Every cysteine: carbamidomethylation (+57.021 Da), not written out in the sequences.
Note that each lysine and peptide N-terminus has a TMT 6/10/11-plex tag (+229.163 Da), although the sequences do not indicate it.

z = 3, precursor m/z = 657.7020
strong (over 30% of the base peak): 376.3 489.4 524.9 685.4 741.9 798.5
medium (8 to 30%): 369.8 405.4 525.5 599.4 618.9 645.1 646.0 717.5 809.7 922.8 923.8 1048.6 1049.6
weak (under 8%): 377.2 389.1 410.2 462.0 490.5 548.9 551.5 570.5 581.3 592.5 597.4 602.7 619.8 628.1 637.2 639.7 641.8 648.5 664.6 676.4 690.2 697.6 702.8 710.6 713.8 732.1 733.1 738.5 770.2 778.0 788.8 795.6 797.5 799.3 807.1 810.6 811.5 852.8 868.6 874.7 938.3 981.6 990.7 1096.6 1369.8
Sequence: SAYLM[+15.9949]GLN[+0.9840]SADLLK
Probability correct: 0.99
Theoretical neutral mass: 1970.0800 Da | Precursor error: +2.1 ppm | Backbone bonds with an ion: 10 of 13 | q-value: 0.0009
Explained peaks:
* 376.3 = y1
* 377.2 = y1 13C
* 489.4 = y2
* 490.5 = y2 13C
* 548.9 = b8++
* 551.5 = b3
* 592.5 = b9++
* 602.7 = y3
* 618.9 = b10-H2O++
* 628.1 = b10++
* 664.6 = b4
* 685.4 = b11++
* 717.5 = y4
* 741.9 = b12++
* 798.5 = b13++
* 868.6 = b6
* 981.6 = b7
* 990.7 = y7
* 1096.6 = b8
* 1369.8 = b11

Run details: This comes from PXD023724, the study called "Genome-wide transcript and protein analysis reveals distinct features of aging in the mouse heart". This one is from Mus musculus. The sample: strain: Diversity Outbred; material: heart; mixed in run: 10 mice of ages 6, 12 and 18 months, both sexes. Digestion was done with trypsin. Data were collected with CID fragmentation on Orbitrap Fusion. Fragments were measured at unit resolution, so match them within 0.5 m/z.